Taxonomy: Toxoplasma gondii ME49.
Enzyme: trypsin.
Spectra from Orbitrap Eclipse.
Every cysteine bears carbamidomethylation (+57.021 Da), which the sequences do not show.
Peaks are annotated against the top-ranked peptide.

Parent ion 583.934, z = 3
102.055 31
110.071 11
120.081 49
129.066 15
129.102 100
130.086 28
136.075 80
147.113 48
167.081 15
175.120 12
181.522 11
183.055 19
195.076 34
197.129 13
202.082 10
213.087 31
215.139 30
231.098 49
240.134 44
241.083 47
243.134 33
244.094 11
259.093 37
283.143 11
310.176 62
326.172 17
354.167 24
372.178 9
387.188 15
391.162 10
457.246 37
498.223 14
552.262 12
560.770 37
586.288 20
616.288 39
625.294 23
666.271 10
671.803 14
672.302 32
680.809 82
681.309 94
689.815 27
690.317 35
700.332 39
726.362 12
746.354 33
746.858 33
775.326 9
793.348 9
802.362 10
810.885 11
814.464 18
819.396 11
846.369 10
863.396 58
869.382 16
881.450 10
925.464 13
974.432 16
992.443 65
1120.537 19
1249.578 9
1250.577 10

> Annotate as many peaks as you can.
102.055 a1+, 120.081 F immonium, 129.102 y1-H2O+, 130.086 y1-NH3+, 136.075 Y immonium, 147.113 y1+, 215.139 int EI-CO, 231.098 a2+, 241.083 b2-H2O+, 243.134 int EI, 244.094 int NE, 259.093 b2+, 310.176 y2+, 354.167 b3-H2O+, 372.178 b3+, 387.188 int EEK, 391.162 int NEF, 457.246 y3+, 552.262 y8-NH3++, 560.770 y8++, 586.288 y4+, 616.288 y9-H2O++, 625.294 y9++, 680.809 y10-H2O++, 681.309 y10-NH3++, 689.815 y10++, 690.317 y10++ 13C, 700.332 y5+, 746.354 y11++, 746.858 y11++ 13C, 793.348 b12-H2O++, 802.362 y12-NH3++, 810.885 y12++, 846.369 y6-NH3+, 863.396 y6+, 869.382 b7-H2O+, 974.432 y7-H2O+, 992.443 y7+, 1120.537 y8+, 1249.578 y9+, 1250.577 y9+ 13C

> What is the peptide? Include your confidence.
* EEIEEKEYNEFYK | near certain

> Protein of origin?
Heat shock protein 90, putative (TGME49_244560, A0A125YHZ8), residues 365 to 377.

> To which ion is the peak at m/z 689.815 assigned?
The annotation at m/z 689.815 is y10++, which stands for the last 10 residues (EEKEYNEFYK), charge 2+.

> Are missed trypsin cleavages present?
missed=1; after K6.